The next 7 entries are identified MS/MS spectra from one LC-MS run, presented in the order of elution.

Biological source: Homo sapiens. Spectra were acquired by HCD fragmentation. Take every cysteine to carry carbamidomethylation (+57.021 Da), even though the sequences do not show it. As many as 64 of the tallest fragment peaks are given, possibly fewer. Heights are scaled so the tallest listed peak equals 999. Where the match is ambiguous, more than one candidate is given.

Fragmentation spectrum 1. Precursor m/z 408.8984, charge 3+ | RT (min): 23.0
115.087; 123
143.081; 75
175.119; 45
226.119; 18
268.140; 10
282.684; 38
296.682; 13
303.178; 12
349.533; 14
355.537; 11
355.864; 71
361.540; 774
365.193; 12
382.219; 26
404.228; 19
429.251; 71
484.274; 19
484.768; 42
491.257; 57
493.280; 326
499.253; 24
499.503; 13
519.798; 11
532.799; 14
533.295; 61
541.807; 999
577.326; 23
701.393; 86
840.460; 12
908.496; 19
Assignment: AAPQRPISTQR
Confidence: high
Peak identities: 115.087: a2; 143.081: b2; 175.119: y1; 226.119: PQ internal; 303.178: y2; 361.540: y9 3+; 382.219: PQR internal; 404.228: y3; 429.251: y7 2+; 484.274: y8-H2O 2+; 484.768: y8-NH3 2+; 491.257: y4; 493.280: y8 2+; 532.799: y9-H2O 2+; 533.295: y9-NH3 2+; 541.807: y9 2+; 577.326: y10 2+; 701.393: y6; 840.460: y7-NH3

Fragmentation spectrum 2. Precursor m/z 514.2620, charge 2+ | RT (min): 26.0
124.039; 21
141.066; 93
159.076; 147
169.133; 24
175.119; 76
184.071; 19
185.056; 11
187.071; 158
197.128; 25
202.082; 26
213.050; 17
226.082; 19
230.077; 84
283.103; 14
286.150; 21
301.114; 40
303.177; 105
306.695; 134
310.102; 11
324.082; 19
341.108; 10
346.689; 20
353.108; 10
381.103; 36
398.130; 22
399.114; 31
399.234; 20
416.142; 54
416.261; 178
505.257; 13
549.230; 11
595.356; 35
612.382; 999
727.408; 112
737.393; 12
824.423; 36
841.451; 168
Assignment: GENDPVLQR
Confidence: high
Peak identities: 159.076: a2; 169.133: PV-CO internal; 175.119: y1; 187.071: b2; 197.128: PV internal; 202.082: ND-CO internal; 230.077: ND internal; 283.103: b3-H2O; 286.150: y2-NH3; 301.114: b3; 303.177: y2; 306.695: y5 2+; 398.130: b4-H2O; 399.114: b4-NH3; 399.234: y3-NH3; 416.142: b4; 416.261: y3; 505.257: parent-H2O 2+; 595.356: y5-NH3; 612.382: y5; 727.408: y6; 824.423: y7-NH3; 841.451: y7

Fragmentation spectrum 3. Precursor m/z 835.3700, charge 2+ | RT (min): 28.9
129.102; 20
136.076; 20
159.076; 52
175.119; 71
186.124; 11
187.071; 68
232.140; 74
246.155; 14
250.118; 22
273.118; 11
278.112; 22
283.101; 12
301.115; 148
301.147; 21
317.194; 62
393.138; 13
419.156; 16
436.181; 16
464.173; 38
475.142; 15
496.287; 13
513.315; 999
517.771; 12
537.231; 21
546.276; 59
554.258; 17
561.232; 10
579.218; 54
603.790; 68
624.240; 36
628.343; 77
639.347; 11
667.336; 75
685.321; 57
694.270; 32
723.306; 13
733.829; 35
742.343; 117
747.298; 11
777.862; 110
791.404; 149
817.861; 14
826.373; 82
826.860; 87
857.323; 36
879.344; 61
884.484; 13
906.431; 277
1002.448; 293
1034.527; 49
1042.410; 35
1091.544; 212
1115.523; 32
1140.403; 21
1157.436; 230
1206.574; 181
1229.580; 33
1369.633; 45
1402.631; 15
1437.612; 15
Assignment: DANYDGKDYDPVAAR
Confidence: fairly high
Peak identities: 136.076: Imm-Y; 159.076: a2; 175.119: y1; 186.124: GK internal; 187.071: b2; 246.155: y2; 250.118: NY-CO internal; 273.118: a3; 278.112: NY internal; 283.101: b3-H2O; 301.115: b3; 317.194: y3; 393.138: NYD internal; 436.181: a4; 464.173: b4; 496.287: y5-NH3; 513.315: y5; 517.771: y9 2+; 546.276: y10 2+; 579.218: b10 2+; 603.790: y11 2+; 628.343: y6; 685.321: y12 2+; 733.829: y13-NH3 2+; 742.343: y13 2+; 747.298: b7-NH3; 777.862: y14 2+; 791.404: y7; 826.373: parent-H2O 2+; 826.860: parent-NH3 2+; 879.344: b8; 906.431: y8; 1034.527: y9; 1042.410: b9; 1091.544: y10; 1140.403: b10-NH3; 1157.436: b10; 1206.574: y11; 1369.633: y12

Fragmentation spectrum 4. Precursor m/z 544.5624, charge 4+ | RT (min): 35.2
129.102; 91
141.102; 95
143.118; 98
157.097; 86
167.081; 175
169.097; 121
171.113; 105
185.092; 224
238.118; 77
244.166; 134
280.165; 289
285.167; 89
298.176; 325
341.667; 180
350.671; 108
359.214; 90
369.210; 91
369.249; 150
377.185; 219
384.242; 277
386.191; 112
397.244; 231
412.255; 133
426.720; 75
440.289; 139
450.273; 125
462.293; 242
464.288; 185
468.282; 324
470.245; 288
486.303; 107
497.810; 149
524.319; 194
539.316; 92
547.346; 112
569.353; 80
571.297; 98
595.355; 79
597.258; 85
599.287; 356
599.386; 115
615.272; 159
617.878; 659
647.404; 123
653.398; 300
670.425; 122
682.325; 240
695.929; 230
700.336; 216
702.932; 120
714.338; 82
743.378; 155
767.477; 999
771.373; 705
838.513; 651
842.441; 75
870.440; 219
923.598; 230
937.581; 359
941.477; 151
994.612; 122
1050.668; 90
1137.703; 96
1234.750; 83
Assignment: RQGQETAVAPSLVAPALNKPK
Confidence: high
Peak identities: 129.102: y1-H2O; 141.102: AP-CO internal; 143.118: AV-CO internal; 157.097: PS-CO internal; 167.081: PS-H2O internal; 169.097: AP internal; 171.113: AV internal; 185.092: PS internal; 244.166: y2; 280.165: PSL-H2O internal; 285.167: b2; 298.176: PSL internal; 341.667: b6-H2O 2+; 350.671: b6 2+; 369.210: APSL internal; 377.185: b7-H2O 2+; 384.242: y7 2+; 386.191: b7 2+; 397.244: PSLV internal; 412.255: y12 3+; 426.720: b8-H2O 2+; 468.282: PSLVA internal; 470.245: b4; 486.303: y4; 524.319: PALNK internal; 569.353: y11 2+; 571.297: a5; 599.287: b5; 599.386: y5; 617.878: y12 2+; 653.398: y13 2+; 670.425: y6; 682.325: b6-H2O; 700.336: b6; 702.932: y14 2+; 743.378: a7; 767.477: y7; 771.373: b7; 838.513: y8; 842.441: a8; 870.440: b8; 937.581: y9; 941.477: b9; 1050.668: y10; 1137.703: y11; 1234.750: y12

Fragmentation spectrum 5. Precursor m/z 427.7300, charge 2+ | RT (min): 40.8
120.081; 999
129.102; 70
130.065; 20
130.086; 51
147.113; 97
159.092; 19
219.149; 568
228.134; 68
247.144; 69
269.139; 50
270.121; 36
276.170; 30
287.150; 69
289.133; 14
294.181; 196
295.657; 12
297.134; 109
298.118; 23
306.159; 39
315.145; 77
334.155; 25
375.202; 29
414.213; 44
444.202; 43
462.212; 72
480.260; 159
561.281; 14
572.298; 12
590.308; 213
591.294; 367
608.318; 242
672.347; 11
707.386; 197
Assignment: FVQWFK
Confidence: high
Peak identities: 120.081: Imm-F; 129.102: y1-H2O; 130.086: y1-NH3; 147.113: y1; 159.092: Imm-W; 219.149: a2; 228.134: VQ internal; 247.144: b2; 276.170: y2-H2O; 287.150: QW-CO internal; 294.181: y2; 306.159: WF-CO internal; 315.145: QW internal; 334.155: WF internal; 375.202: b3; 414.213: VQW internal; 462.212: QWF internal; 480.260: y3; 561.281: b4; 590.308: y4-H2O; 591.294: y4-NH3; 608.318: y4; 707.386: y5

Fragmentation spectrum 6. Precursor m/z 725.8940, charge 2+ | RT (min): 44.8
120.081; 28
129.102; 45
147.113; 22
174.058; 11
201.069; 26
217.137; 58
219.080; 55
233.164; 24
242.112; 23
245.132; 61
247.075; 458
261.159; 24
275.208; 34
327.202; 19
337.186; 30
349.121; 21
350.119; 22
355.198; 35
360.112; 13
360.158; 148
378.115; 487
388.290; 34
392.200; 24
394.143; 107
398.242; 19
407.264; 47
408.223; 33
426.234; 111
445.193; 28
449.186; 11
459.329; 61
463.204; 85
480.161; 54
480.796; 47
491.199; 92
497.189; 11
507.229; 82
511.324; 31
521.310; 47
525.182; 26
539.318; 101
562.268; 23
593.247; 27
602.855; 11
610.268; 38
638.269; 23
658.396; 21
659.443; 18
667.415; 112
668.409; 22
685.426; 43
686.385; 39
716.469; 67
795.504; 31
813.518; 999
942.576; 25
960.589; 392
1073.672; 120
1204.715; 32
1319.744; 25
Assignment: MDMLFPGSIALKK
Confidence: high
Peak identities: 120.081: Imm-F; 129.102: y1-H2O; 147.113: y1; 217.137: ML-CO internal; 219.080: a2; 233.164: LF-CO internal; 242.112: PGS internal; 245.132: ML internal; 247.075: b2; 261.159: LF internal; 275.208: y2; 350.119: a3; 355.198: PGSI internal; 360.158: DML internal; 378.115: b3; 388.290: y3; 392.200: MLF internal; 407.264: y8 2+; 426.234: PGSIA internal; 459.329: y4; 463.204: a4; 480.796: y9 2+; 491.199: b4; 507.229: DMLF internal; 539.318: PGSIAL internal; 602.855: y11 2+; 610.268: a5; 638.269: b5; 659.443: y6; 716.469: y7; 795.504: y8-H2O; 813.518: y8; 942.576: y9-H2O; 960.589: y9; 1073.672: y10; 1204.715: y11; 1319.744: y12

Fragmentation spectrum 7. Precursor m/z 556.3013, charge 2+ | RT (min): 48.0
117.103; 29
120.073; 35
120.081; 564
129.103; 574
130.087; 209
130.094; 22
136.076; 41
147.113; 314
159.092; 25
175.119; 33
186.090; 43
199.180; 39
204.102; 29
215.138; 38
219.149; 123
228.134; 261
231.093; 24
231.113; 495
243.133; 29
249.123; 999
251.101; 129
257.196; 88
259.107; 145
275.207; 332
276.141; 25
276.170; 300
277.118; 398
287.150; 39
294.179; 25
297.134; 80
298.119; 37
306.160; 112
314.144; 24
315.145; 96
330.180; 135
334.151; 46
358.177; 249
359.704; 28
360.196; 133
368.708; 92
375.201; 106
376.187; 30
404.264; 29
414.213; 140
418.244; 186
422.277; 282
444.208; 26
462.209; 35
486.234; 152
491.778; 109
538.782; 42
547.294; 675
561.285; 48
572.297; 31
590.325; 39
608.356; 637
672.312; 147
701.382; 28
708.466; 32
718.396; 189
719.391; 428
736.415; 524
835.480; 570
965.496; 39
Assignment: EFVQWFKK
Confidence: high
Peak identities: 120.081: Imm-F; 129.103: y1-H2O; 130.087: y1-NH3; 147.113: y1; 159.092: Imm-W; 228.134: VQ internal; 249.123: a2; 257.196: y2-H2O; 259.107: b2-H2O; 275.207: y2; 276.170: FK internal; 277.118: b2; 287.150: QW-CO internal; 315.145: QW internal; 358.177: b3-H2O; 360.196: y5-NH3 2+; 368.708: y5 2+; 375.201: FVQ internal; 376.187: b3; 404.264: y3-H2O; 414.213: VQW internal; 418.244: y6 2+; 422.277: y3; 486.234: b4-H2O; 491.778: y7 2+; 547.294: parent-H2O 2+; 561.285: FVQW internal; 608.356: y4; 672.312: b5-H2O; 719.391: y5-NH3; 736.415: y5; 835.480: y6; 965.496: b7